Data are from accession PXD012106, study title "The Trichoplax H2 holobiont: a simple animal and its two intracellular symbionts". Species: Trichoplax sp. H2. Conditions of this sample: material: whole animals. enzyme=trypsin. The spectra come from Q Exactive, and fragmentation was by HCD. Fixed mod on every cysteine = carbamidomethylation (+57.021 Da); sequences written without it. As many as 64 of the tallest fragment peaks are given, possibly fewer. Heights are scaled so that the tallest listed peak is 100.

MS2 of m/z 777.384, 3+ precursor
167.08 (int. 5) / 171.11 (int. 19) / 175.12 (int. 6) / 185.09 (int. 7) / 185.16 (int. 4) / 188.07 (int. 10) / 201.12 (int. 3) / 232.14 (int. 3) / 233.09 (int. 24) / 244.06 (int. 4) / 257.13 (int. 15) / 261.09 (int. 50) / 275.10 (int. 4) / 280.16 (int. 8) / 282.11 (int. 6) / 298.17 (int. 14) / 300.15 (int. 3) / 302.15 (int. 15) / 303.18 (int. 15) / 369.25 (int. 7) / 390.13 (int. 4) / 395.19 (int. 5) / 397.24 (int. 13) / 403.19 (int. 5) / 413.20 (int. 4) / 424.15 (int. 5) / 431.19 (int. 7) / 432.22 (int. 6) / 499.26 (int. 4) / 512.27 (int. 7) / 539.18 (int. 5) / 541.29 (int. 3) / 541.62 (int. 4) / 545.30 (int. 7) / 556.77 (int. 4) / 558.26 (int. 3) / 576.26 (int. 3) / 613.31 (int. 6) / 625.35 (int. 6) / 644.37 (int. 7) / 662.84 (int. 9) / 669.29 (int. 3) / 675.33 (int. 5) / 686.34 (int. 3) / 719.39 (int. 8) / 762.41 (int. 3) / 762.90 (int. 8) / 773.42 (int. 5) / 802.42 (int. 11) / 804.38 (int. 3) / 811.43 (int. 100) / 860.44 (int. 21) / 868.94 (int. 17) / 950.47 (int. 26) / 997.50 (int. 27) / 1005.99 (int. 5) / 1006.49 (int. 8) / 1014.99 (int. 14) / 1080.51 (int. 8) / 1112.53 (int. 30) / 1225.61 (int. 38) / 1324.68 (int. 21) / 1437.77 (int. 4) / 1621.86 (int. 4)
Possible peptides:
  GIMEYDPSLVIDHSEVLEAGR (secure)
Chemical formula: C101H160N26O35S; Calculated mass: 2329.1260 Da; Bond coverage: 19 of 20; Protein: Purine nucleoside phosphorylase (TRIADDRAFT_55525, B3RV48); Neutral mass: 2329.130 Da; Order not fixed by the main ion series: G1-I2
Peak assignments: 167.08: internal PS-H2O | 171.11: b2 | 175.12: y1 | 185.09: internal PS | 201.12: internal SL | 232.14: y2 | 233.09: internal ME-CO | 261.09: internal ME | 280.16: internal PSL-H2O | 298.17: internal PSL | 302.15: b3 | 303.18: y3 | 397.24: internal PSLV | 413.20: internal DPSL | 424.15: internal MEY | 431.19: b4 | 432.22: y4 | 499.26: y9^2+ | 539.18: internal MEYD | 545.30: y5 | 556.77: y10^2+ | 613.31: y11^2+ | 625.35: internal PSLVID | 644.37: y6 | 662.84: y12^2+ | 719.39: y13^2+ | 762.90: y14^2+ | 773.42: y7 | 802.42: y15-H2O^2+ | 811.43: y15^2+ | 860.44: y8 | 868.94: y16^2+ | 950.47: y17^2+ | 997.50: y9 | 1005.99: y18-H2O^2+ | 1006.49: y18-NH3^2+ | 1014.99: y18^2+ | 1080.51: y19^2+ | 1112.53: y10 | 1225.61: y11 | 1324.68: y12 | 1437.77: y13 | 1621.86: y15